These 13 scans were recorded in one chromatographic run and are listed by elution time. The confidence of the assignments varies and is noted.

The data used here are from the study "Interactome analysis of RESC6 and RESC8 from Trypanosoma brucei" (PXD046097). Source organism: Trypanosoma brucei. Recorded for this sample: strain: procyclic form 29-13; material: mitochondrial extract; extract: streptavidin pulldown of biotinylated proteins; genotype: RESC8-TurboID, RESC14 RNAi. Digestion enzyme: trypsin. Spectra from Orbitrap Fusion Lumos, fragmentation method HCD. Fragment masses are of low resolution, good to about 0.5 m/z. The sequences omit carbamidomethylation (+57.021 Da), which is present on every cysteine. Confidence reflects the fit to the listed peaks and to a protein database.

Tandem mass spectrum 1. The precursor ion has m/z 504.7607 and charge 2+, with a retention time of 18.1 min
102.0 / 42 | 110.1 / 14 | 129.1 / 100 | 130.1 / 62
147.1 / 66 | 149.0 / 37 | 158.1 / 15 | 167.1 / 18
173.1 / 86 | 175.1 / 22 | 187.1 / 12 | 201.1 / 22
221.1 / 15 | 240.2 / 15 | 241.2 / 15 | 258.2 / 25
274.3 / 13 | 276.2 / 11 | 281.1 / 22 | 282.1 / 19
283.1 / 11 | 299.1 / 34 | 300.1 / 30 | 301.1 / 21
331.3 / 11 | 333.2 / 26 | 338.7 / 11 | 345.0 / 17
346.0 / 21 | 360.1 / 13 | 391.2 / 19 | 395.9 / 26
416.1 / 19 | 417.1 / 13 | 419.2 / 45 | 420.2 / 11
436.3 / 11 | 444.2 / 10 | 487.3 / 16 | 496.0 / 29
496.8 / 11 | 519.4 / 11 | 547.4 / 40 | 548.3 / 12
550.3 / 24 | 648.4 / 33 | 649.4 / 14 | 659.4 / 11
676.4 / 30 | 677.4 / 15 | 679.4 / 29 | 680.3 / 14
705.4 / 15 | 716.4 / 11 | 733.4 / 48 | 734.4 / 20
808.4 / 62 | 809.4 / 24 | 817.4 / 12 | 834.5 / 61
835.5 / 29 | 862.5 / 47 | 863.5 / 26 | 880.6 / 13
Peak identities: 147.1 y1, 276.2 y2, 333.2 y3, 419.2 b3, 547.4 b4, 676.4 b5, 733.4 b6, 862.5 b7, 258.2 y2-H2O, 444.2 y4-H2O, 716.4 b6-NH3, 129.1 a1, 391.2 a3, 519.4 a4, 705.4 a6, 496.0 p-H2O 2+, 420.2 b3 M+1, 548.3 b4 M+1, 677.4 b5 M+1, 734.4 b6 M+1, 863.5 b7 M+1
Top candidate: RYVQEGEK
Reliability: 95%
PTMs: none; Calculated monoisotopic mass: 1007.5036 Da; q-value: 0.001; Measured neutral mass: 1007.507 Da

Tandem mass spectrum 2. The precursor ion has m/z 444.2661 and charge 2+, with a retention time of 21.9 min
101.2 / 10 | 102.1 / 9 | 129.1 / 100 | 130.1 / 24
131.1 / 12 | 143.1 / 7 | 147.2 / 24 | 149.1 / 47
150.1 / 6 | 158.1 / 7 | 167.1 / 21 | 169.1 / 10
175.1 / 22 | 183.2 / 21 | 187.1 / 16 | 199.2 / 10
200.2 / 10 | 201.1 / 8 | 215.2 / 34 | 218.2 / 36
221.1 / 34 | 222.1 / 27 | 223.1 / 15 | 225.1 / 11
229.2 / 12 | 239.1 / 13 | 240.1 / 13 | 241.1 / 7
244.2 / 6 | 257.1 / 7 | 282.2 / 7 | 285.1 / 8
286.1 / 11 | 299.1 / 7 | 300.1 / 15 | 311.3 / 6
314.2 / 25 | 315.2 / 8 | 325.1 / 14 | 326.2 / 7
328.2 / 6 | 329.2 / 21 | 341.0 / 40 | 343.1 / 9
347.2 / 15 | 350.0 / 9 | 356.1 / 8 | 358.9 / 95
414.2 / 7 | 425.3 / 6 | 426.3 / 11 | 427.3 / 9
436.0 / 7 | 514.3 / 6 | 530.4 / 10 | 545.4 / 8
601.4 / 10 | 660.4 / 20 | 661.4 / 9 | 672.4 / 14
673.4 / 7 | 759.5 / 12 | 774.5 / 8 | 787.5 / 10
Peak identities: 147.2 y1, 218.2 y2, 347.2 y3, 545.4 y5, 660.4 y6, 759.5 y7, 343.1 b3, 129.1 y1-H2O, 329.2 y3-H2O, 325.1 b3-H2O, 425.3 b4-NH3, 101.2 a1, 414.2 a4, 661.4 y6 M+1
Top candidate: KVDVVEAK
Reliability: 99%
PTMs: none; Calculated monoisotopic mass: 886.5124 Da; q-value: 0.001; Measured neutral mass: 886.518 Da

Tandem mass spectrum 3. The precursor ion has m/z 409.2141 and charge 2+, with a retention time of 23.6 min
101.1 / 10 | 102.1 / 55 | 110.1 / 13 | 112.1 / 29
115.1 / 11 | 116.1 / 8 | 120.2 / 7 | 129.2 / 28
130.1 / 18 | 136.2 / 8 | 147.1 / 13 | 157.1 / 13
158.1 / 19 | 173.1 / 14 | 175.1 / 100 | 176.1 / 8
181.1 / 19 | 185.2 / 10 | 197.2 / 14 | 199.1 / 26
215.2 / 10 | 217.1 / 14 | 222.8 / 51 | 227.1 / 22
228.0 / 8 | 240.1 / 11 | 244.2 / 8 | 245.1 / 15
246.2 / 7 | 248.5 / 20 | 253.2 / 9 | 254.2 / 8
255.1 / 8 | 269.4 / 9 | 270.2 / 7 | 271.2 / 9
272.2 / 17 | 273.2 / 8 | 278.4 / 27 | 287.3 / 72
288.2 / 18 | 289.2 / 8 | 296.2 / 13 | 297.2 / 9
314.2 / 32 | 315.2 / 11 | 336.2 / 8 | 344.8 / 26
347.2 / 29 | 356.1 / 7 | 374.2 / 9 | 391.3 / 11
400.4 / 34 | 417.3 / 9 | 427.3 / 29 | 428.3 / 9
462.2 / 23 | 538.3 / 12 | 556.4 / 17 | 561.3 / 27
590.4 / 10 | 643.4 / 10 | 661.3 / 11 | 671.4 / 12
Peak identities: no ion series assigned
Top candidate: no confident match
Measured neutral mass: 816.414 Da

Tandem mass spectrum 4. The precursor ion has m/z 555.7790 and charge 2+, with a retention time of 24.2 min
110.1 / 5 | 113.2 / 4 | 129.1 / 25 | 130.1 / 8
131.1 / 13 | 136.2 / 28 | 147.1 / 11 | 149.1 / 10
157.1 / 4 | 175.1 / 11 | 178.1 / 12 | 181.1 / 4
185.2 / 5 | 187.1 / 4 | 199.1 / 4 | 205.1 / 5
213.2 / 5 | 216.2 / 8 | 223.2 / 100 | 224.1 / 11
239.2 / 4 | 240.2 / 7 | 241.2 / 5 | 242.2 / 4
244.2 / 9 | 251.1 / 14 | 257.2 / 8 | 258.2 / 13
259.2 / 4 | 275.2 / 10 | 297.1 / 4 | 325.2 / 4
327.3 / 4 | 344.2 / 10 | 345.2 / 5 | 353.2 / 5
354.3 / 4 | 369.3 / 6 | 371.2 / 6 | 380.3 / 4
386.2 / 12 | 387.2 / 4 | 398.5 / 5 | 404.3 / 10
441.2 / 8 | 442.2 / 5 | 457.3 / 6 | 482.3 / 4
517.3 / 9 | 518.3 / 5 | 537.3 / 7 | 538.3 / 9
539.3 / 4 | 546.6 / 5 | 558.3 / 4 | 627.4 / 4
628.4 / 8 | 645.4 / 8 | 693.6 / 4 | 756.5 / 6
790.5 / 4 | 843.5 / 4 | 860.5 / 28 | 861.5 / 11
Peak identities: 147.1 y1, 275.2 y2, 404.3 y3, 517.3 y4, 645.4 y5, 860.5 y7, 251.1 b2, 129.1 y1-H2O, 257.2 y2-H2O, 258.2 y2-NH3, 386.2 y3-H2O, 627.4 y5-H2O, 628.4 y5-NH3, 756.5 y6-NH3, 843.5 y7-NH3, 223.2 a2, 136.2 immonium Y, 861.5 y7 M+1
Top candidate: SYSQQLEQK
Reliability: 99%
PTMs: none; Calculated monoisotopic mass: 1109.5353 Da; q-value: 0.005; Measured neutral mass: 1109.543 Da

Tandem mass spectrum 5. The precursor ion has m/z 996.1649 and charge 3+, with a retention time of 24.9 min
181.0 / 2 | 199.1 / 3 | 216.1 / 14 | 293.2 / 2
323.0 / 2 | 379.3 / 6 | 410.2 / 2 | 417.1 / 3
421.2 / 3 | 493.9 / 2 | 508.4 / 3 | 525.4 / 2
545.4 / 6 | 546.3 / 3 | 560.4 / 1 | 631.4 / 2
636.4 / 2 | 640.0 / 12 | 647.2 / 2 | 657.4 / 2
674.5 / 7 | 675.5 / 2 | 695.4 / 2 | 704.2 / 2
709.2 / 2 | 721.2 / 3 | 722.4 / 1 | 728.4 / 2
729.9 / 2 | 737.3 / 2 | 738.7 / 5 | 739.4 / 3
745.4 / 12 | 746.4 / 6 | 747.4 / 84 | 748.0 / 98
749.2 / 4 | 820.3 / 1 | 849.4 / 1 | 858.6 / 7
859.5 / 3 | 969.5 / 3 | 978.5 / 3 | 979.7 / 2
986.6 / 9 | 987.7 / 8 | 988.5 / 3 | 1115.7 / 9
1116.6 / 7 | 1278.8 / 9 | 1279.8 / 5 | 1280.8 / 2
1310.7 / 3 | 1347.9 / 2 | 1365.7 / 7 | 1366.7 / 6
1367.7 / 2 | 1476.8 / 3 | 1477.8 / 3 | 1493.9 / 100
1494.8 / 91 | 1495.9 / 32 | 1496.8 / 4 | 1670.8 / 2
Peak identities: no ion series assigned
Top candidate: no reliable match
Measured neutral mass: 2985.473 Da

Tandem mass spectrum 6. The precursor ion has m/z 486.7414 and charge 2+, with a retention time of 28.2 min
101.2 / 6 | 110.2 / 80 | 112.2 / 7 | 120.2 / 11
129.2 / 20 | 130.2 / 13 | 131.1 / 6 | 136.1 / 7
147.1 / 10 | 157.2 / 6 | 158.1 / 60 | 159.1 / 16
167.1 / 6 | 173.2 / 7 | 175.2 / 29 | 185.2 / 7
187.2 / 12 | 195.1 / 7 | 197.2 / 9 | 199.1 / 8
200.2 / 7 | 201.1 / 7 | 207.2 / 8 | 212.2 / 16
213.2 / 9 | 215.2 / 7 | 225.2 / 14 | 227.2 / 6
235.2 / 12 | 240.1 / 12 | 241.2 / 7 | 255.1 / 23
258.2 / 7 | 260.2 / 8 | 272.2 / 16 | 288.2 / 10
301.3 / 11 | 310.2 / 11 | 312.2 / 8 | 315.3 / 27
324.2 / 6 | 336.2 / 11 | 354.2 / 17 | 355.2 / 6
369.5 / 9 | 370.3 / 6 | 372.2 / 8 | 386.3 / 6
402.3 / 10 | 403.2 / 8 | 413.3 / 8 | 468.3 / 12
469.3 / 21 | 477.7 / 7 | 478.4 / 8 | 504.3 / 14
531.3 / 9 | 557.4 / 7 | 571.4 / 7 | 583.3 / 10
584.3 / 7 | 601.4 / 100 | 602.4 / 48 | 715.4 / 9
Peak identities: 175.2 y1, 272.2 y2, 504.3 y4, 601.4 y5, 301.3 y5 2+, 413.3 y7 2+, 235.2 b2, 372.2 b3, 469.3 b4, 157.2 y1-H2O, 158.1 y1-NH3, 386.3 y3-NH3, 583.3 y5-H2O, 354.2 b3-H2O, 207.2 a2, 110.2 immonium H, 602.4 y5 M+1
Top candidate: FSHPTMPR
Reliability: 99%
PTMs: none; Calculated monoisotopic mass: 971.4647 Da; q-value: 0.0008; Measured neutral mass: 971.468 Da

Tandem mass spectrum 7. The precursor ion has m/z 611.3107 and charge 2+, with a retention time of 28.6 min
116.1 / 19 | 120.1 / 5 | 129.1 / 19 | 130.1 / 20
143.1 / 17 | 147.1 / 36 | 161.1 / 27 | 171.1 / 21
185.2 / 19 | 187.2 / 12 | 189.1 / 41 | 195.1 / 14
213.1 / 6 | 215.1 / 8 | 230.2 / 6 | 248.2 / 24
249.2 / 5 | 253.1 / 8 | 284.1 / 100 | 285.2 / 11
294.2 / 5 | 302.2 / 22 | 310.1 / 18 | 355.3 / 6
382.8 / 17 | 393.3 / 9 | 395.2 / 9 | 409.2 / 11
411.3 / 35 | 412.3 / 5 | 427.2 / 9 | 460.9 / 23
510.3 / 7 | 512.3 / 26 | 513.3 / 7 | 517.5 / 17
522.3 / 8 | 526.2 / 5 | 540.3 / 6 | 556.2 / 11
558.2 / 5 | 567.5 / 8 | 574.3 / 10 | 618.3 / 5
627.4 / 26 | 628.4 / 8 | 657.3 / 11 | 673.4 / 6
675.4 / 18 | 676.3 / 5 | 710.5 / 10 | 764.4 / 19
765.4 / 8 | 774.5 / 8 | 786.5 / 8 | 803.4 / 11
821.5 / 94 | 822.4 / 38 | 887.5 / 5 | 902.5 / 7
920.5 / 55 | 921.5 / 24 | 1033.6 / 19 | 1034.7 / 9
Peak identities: no ion series assigned
Top candidate: unknown
Measured neutral mass: 1220.607 Da

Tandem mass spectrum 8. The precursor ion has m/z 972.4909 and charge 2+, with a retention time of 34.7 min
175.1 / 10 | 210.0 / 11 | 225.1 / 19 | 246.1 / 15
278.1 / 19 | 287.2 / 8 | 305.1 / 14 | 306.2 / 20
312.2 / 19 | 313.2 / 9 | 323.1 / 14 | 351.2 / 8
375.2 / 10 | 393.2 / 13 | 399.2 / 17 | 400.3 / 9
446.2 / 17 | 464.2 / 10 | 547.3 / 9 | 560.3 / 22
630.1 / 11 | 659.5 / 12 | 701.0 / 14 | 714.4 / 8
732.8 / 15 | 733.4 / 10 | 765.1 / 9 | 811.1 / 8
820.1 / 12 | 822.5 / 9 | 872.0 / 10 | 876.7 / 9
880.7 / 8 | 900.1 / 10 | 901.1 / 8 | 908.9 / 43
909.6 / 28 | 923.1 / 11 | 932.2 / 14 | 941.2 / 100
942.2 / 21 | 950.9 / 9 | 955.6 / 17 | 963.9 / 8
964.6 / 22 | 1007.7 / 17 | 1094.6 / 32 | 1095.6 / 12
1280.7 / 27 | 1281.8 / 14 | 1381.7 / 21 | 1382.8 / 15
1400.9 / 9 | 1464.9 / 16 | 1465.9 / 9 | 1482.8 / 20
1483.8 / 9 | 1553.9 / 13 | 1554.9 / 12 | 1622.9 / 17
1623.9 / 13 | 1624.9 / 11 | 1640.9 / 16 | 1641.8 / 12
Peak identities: no ion series assigned
Top candidate: no reliable match
Measured neutral mass: 1942.967 Da

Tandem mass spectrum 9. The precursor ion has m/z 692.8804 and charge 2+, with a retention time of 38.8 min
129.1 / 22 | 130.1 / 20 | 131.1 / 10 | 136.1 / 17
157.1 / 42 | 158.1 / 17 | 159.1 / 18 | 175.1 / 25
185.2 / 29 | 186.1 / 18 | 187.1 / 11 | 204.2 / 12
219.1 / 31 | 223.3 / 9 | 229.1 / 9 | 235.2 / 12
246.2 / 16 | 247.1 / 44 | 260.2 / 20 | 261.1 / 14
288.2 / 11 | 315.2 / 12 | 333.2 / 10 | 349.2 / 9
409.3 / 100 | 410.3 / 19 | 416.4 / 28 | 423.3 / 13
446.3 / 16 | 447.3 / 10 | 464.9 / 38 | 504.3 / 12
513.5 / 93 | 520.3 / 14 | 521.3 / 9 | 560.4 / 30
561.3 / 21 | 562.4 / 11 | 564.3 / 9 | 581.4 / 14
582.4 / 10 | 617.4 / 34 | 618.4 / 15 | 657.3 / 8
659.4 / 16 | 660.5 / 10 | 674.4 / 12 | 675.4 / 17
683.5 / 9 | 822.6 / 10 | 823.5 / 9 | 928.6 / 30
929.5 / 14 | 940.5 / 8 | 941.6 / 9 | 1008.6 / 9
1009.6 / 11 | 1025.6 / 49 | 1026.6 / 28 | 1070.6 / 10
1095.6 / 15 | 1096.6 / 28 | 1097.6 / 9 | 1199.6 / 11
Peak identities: 175.1 y1, 409.3 y3, 581.4 y5, 416.4 y7 2+, 928.6 y8, 464.9 y8 2+, 1025.6 y9, 513.5 y9 2+, 247.1 b2, 157.1 y1-H2O, 564.3 y5-NH3, 229.1 b2-H2O, 219.1 a2, 410.3 y3 M+1, 929.5 y8 M+1, 1026.6 y9 M+1
Top candidate: VFLPPHLGDPHR
Reliability: 95%
PTMs: none; Calculated monoisotopic mass: 1383.7412 Da; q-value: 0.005; Measured neutral mass: 1383.746 Da

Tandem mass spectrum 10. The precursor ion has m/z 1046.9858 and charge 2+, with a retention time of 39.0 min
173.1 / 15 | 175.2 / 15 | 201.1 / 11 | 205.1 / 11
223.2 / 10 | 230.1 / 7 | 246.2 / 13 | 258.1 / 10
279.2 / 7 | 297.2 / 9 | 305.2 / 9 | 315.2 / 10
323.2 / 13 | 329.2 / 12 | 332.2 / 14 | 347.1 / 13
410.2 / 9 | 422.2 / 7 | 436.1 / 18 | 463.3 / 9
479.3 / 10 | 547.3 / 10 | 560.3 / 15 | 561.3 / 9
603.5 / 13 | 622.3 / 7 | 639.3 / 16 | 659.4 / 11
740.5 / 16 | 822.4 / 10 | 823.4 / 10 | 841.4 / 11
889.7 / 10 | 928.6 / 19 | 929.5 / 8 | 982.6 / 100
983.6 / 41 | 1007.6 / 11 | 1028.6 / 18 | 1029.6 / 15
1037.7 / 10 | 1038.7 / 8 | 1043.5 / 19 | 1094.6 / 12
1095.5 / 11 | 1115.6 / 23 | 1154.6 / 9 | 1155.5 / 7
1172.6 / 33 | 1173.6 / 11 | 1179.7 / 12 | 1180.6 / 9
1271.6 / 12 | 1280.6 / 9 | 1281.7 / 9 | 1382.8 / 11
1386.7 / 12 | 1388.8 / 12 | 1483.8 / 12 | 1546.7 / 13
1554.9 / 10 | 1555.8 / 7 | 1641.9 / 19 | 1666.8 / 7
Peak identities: no ion series assigned
Top candidate: no confident match
Measured neutral mass: 2091.957 Da

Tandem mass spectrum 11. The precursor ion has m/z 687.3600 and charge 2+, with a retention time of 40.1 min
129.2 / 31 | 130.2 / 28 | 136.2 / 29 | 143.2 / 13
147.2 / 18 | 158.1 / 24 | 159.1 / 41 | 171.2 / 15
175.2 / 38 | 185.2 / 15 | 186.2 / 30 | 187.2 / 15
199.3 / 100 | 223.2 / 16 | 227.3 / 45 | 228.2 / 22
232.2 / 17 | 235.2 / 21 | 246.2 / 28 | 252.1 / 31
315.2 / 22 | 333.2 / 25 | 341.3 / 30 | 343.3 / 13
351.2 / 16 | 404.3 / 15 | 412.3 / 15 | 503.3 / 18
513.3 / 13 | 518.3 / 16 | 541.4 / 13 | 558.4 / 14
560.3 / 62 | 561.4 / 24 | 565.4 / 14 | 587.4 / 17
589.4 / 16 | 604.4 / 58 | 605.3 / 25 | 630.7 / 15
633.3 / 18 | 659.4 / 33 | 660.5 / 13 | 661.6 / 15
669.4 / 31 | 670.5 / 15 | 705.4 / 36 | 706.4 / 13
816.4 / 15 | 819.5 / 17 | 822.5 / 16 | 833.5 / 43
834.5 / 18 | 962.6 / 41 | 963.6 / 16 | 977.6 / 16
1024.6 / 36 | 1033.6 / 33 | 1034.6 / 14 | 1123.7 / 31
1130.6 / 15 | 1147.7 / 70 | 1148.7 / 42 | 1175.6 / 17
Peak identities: 175.2 y1, 232.2 y2, 604.4 y5, 705.4 y6, 833.5 y7, 962.6 y8, 1033.6 y9, 1147.7 y10, 227.3 b2, 341.3 b3, 412.3 b4, 541.4 b5, 669.4 b6, 158.1 y1-NH3, 343.3 y3-NH3, 587.4 y5-NH3, 816.4 y7-NH3, 1130.6 y10-NH3, 199.3 a2, 513.3 a5, 605.3 y5 M+1, 670.5 b6 M+1, 706.4 y6 M+1, 834.5 y7 M+1, 963.6 y8 M+1, 1034.6 y9 M+1, 1148.7 y10 M+1
Top candidate: LINAEQTPFQGR
Reliability: 90%
PTMs: none; Calculated monoisotopic mass: 1372.7099 Da; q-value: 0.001; Measured neutral mass: 1372.705 Da

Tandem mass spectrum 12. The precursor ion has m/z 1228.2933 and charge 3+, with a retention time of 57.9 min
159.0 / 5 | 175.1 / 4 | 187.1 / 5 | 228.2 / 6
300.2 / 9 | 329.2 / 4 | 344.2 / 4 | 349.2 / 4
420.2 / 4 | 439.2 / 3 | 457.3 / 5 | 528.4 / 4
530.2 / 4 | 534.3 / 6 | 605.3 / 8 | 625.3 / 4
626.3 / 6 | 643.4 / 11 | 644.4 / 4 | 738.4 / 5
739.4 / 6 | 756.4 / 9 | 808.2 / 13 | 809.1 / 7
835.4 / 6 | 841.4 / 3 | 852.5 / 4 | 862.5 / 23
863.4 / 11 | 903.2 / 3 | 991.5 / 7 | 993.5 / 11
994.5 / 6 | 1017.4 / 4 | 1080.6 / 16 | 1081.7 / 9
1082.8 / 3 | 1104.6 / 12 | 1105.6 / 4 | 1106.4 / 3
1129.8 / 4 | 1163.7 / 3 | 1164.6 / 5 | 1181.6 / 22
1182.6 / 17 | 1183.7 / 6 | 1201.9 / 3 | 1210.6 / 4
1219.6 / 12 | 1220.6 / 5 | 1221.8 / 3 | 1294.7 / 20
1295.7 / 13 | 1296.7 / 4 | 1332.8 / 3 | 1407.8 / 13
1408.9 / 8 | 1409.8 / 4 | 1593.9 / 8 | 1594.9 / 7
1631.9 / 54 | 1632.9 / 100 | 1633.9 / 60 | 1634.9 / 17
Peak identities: no ion series assigned
Top candidate: not identified
Measured neutral mass: 3681.858 Da

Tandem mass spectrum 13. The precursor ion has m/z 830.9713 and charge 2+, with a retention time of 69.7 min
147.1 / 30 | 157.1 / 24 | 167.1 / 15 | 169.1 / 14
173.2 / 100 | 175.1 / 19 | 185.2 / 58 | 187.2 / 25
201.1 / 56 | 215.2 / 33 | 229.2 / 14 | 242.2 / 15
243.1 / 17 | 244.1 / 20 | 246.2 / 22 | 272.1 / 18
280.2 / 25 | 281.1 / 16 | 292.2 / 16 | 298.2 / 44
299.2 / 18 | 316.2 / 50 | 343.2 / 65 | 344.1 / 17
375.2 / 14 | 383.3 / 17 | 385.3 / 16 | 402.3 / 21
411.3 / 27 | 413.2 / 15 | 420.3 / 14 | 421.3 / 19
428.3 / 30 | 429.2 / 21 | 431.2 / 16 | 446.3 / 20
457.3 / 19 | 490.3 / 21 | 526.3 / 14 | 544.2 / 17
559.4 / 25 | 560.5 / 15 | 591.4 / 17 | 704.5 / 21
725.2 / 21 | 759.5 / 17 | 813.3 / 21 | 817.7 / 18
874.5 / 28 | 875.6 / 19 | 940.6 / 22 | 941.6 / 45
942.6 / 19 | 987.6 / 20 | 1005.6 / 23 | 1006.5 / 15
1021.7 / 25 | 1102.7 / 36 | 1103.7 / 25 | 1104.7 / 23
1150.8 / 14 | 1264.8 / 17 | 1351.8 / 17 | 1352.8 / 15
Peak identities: 147.1 y1, 246.2 y2, 343.2 y3, 490.3 y4, 591.4 y5, 704.5 y6, 817.7 y7, 1021.7 y9, 1150.8 y10, 1264.8 y11, 1351.8 y12, 725.2 y13 2+, 229.2 y2-NH3, 292.2 b3-H2O, 940.6 b9-NH3, 185.2 a2, 1352.8 y12 M+1
Top candidate: LVPSNEGFLLTFPVK
Reliability: 99%
PTMs: none; Calculated monoisotopic mass: 1659.9236 Da; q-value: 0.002; Measured neutral mass: 1659.928 Da